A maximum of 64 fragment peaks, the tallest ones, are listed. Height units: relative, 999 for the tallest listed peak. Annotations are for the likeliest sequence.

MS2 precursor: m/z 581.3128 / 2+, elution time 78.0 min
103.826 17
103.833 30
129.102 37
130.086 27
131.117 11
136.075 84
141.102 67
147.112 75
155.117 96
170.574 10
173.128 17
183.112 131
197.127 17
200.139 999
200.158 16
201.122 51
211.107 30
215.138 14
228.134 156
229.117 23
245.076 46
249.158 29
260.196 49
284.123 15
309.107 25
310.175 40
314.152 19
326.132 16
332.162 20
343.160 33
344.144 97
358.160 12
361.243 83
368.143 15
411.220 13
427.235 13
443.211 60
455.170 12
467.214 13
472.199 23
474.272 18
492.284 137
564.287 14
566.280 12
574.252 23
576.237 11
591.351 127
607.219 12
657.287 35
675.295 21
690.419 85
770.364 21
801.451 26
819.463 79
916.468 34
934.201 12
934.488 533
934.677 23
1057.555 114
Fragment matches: 147.11 (y1 +K); 260.20 (y2 +L); 361.24 (y3 +T); 492.28 (y4 +M); 591.35 (y5 +V); 690.42 (y6 +V); 819.46 (y7 +E); 934.49 (y8 +D); 228.13 (b2 +NI); 343.16 (b3 +D); 472.20 (b4 +E); 129.10 (y1-H2O); 130.09 (y1-NH3); 474.27 (y4-H2O); 801.45 (y7-H2O); 211.11 (b2-NH3); 326.13 (b3-NH3); 200.14 (a2); 197.13 (internal-TL-H2O); 201.12 (internal-ID-CO); 215.14 (internal-TL); 229.12 (internal-ID); 245.08 (internal-DE); 314.15 (internal-VMT-H2O); 332.16 (internal-VMT); 344.14 (internal-DEV); 358.16 (internal-IDE); 443.21 (internal-DEVV)
First choice: NIDEVVMTLK [99%]
Mods: none
Molecular formula: C50H88N12O17S
Matched intensity: 75%
Protein: Coatomer subunit beta (AXG93_369s1130, A0A176VSJ2)
Order not shown by the fragments: N1-I2

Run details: Sample source (organism): Marchantia polymorpha. Recorded for this sample: run type: fraction series; material: thallus with rhizoids; pooled conditions: Tak-1, Tak-2, Mpfer-1, Mpmri-1; extract: strong cation exchange fractionation; fraction: SCX fraction 6. Proteolysis: trypsin. Measured on Q Exactive Plus (HCD).